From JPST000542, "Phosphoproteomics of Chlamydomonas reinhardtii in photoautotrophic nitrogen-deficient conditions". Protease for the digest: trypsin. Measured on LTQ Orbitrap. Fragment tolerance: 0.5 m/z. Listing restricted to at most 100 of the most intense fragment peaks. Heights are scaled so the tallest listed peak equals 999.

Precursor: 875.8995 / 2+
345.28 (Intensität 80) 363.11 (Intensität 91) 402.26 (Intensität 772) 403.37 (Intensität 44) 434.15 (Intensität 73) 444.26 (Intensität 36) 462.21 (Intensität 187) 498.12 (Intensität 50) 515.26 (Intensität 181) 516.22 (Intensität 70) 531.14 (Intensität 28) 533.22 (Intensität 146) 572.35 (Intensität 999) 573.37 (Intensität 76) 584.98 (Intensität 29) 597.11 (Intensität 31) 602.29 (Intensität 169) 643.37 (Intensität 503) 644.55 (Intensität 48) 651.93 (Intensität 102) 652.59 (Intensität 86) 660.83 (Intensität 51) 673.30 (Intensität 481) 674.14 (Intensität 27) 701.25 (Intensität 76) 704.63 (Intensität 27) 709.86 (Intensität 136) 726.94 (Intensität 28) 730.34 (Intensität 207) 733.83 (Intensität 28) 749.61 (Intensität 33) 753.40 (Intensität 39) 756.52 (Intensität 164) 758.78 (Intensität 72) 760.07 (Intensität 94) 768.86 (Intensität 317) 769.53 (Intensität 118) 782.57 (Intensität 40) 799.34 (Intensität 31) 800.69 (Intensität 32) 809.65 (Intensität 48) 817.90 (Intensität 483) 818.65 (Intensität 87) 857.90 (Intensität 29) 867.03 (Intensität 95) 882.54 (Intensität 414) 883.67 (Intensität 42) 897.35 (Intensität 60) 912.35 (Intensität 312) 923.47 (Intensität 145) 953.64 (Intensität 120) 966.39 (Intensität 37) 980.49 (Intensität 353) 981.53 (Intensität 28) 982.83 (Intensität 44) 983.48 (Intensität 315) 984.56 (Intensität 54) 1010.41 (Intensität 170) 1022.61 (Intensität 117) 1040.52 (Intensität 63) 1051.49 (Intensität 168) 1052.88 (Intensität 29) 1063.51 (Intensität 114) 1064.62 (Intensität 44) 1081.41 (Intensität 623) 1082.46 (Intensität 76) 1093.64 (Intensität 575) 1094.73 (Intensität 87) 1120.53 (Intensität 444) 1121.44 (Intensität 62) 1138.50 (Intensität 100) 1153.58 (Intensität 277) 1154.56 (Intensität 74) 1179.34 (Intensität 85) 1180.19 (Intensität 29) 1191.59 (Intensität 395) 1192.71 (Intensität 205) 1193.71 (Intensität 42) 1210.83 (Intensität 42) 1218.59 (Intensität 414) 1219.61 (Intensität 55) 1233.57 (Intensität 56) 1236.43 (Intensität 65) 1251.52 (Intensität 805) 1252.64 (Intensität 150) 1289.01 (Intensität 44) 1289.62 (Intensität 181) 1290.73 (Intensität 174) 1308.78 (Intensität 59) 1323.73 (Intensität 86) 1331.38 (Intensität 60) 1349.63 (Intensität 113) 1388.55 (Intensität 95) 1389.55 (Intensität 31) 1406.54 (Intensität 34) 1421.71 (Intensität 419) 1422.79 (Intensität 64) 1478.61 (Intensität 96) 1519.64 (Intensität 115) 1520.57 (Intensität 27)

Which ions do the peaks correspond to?
* 345.28 = y3+ +LGR
* 402.26 = y4+ +G
* 572.35 = y6+ +GL
* 643.37 = y7+ +A
* 756.52 = y8+ +L
* 923.47 = y9+ +S[Phospho]
* 980.49 = y10+ +G
* 1051.49 = y11+ +A
* 1218.59 = y12+ +S[Phospho]
* 1289.62 = y13+ +A
* 363.11 = b3+ +FSQ
* 462.21 = b4+ +V
* 533.22 = b5+ +A
* 1179.34 = b11+
* 1236.43 = b12+ +G
* 1349.63 = b13+ +L
* 1406.54 = b14+ +G
* 1519.64 = b15+ +L
* 882.54 = y10-H3PO4+
* 953.64 = y11-H3PO4+
* 1120.53 = y12-H3PO4+
* 1191.59 = y13-H3PO4+
* 709.86 = y15-H3PO4++
* 444.26 = b4-H2O+
* 602.29 = b6-H3PO4+
* 673.30 = b7-H3PO4+
* 730.34 = b8-H3PO4+
* 897.35 = b9-H3PO4+
* 1010.41 = b10-H3PO4+
* 1081.41 = b11-H3PO4+
* 1138.50 = b12-H3PO4+
* 1251.52 = b13-H3PO4+
* 1421.71 = b15-H3PO4+
* 1478.61 = b16-H3PO4+
* 434.15 = a4+
* 515.26 = b5-H2O+ or y5+
* 1388.55 = y14+ or b14-H2O+
* 867.03 = precursor-H2O++
* 403.37 = y4+ iso1
* 573.37 = y6+ iso1
* 644.55 = y7+ iso1
* 674.14 = b7-H3PO4+ iso1
* 883.67 = y10-H3PO4+ iso1
* 981.53 = y10+ iso1
* 1082.46 = b11-H3PO4+ iso1
* 1121.44 = y12-H3PO4+ iso1
* 1180.19 = b11+ iso1
* 1192.71 = y13-H3PO4+ iso1
* 1219.61 = y12+ iso1
* 1252.64 = b13-H3PO4+ iso1
* 1422.79 = b15-H3PO4+ iso1
* 1520.57 = b15+ iso1

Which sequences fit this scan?
FSQVAS[Phospho]AGS[Phospho]LAGLGLGR
Confidence in the match: confident, 99%
Runners-up: none in contention